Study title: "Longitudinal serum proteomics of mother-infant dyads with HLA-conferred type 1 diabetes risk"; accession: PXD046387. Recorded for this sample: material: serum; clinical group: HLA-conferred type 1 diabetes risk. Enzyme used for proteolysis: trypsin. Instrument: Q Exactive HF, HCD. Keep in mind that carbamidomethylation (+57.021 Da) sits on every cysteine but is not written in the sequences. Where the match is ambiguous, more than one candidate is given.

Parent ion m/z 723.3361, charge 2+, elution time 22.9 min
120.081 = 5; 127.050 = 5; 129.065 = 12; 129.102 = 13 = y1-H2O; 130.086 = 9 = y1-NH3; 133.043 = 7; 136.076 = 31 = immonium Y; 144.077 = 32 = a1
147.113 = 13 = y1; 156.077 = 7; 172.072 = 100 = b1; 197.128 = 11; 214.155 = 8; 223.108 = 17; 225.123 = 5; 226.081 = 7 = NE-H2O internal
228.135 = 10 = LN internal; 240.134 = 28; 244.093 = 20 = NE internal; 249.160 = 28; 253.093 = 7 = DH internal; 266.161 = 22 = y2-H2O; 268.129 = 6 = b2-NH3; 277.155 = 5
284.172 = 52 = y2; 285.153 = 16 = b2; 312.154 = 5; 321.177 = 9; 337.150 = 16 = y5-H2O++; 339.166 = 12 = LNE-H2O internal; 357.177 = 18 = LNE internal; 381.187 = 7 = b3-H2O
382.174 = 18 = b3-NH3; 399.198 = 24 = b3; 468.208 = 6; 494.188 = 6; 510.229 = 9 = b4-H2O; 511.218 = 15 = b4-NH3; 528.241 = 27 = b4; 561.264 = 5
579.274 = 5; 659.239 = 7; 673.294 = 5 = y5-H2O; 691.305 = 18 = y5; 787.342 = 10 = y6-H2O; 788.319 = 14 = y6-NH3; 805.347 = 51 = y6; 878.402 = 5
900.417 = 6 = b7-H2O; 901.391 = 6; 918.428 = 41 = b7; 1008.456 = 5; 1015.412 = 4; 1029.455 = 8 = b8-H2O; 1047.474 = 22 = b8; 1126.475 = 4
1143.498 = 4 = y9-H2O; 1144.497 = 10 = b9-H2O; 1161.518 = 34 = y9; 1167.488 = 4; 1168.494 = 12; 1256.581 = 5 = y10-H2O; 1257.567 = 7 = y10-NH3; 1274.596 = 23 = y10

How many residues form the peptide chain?
A total of 11 residues.

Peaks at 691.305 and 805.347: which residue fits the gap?
The interval measures 114.042 and matches asparagine (N), residue mass 114.043.

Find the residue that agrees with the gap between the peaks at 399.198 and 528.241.
The match is glutamate (E): gap 129.043, residue mass 129.043.

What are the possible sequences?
{"[Carbamyl]-QLNEINYEDHK": "90%"}

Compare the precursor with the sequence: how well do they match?
Calculated m/z: 723.3364; error: -0.4 ppm.